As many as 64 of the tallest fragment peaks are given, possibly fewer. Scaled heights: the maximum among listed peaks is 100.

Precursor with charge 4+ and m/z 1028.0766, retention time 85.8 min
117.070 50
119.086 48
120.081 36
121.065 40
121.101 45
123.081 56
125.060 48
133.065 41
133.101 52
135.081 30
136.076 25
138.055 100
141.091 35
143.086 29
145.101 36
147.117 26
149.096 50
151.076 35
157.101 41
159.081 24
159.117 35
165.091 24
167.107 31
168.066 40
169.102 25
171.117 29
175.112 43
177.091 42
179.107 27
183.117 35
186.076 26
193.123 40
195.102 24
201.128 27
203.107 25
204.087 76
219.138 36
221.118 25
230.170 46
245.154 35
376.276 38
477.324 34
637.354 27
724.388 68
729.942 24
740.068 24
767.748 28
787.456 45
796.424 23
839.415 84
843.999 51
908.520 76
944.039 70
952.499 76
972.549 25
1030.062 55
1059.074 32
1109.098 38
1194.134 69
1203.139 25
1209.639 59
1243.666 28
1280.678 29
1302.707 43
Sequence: [TMT6plex]-MLVELSK[TMT6plex]AQDIEAGDGTTSVVIIAGSLLDSC[Carbamidomethyl]TK[TMT6plex]
Confidence in the match: near certain, 99%
Error: +12.6 ppm | Intensity explained: 37% | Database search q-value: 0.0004 | Precursor neutral mass: 4108.277 Da
Assigned peaks:
376.276	y1
477.324	y2
637.354	y3
724.388	y4
839.415	y5
952.499	y6
1209.639	y9
1280.678	y10
729.942	b9²⁺
787.456	b10²⁺
843.999	b11²⁺
908.520	b12²⁺
944.039	b13²⁺
972.549	b14²⁺
1030.062	b15²⁺
1109.098	b17²⁺
1203.139	b19²⁺
1194.134	b19-H2O²⁺
1243.666	b20-H2O²⁺
230.170	cleaved tag

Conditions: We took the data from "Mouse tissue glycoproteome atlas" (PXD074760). The sample was taken from Mus musculus. Experimental condition: strain: C57BL/6N; material: small intestine; extract: glycopeptide enriched (ZIC-HILIC); sex: 5 male and 5 female mice plus pooled reference in one TMT set. Protein cleavage by trypsin. Fragmentation was carried out by HCD, with Orbitrap Exploris 240 as the instrument.